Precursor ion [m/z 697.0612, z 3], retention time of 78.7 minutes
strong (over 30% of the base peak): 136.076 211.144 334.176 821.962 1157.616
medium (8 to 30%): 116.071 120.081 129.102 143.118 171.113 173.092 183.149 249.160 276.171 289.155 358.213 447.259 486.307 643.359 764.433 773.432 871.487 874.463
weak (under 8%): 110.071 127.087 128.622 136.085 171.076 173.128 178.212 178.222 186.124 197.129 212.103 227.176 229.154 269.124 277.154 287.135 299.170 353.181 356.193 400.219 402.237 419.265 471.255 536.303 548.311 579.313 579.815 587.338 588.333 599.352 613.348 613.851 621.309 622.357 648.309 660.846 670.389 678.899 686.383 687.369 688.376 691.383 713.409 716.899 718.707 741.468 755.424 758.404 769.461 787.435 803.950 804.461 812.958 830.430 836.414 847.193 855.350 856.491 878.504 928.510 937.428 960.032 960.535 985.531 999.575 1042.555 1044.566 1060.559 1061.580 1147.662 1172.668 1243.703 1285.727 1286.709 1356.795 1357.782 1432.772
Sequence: GLYLPLFKPSVSTSKAIGGGP
P(correct): 99%
Formula: C98H157N23O27 | Calculated mass: 2088.1619 Da | Bond coverage: 17 of 20 | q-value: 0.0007 | Source protein: Electrogenic aspartate/glutamate antiporter SLC25A13, mitochondrial (SLC25A13, Q9UJS0) | Taxon: Homo sapiens | Order not shown by the fragments: G1-L2, S10-V11
Fragment matches: 136.076: imm Y, 821.962: y17^2, 334.176: b3, 1157.616: y13, 211.144: internal LP, 358.213: internal PLF, 276.171: internal FK, 486.307: internal PLFK, 249.160: internal LY-28, 143.118: a2, 874.463: y10, 183.149: internal LP-28, 120.081: imm F, 764.433: y16-18^2, 116.071: y1, 171.113: b2, 643.359: y14^2, 173.092: y2, 773.432: y16^2, 447.259: b4, 1042.555: y12-18, 878.504: y18^2, 716.899: y15^2, 787.435: y9, 686.383: y8, 400.219: y5, 419.265: a4, 960.535: y19^2 isotope, 277.154: internal LY, 812.958: y17-18^2, 599.352: y7, 670.389: internal PLFKPS, 579.815: y13^2 isotope, 287.135: y4, 579.313: y13^2, 212.103: y3-18, 269.124: y4-18, 1432.772: y15, 804.461: b7, 960.032: y19^2, 1060.559: y12, 471.255: y6, 299.170: internal AIGG, 691.383: p-17^3

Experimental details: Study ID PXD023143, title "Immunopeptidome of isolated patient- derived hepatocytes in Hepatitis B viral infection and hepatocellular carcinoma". The biological material was derived from Homo sapiens. The sample: extract: HLA-I bound peptides (immunoprecipitation). The peptides were not produced by a protease digestion step. Instrument: Orbitrap Fusion Lumos; fragmentation: HCD.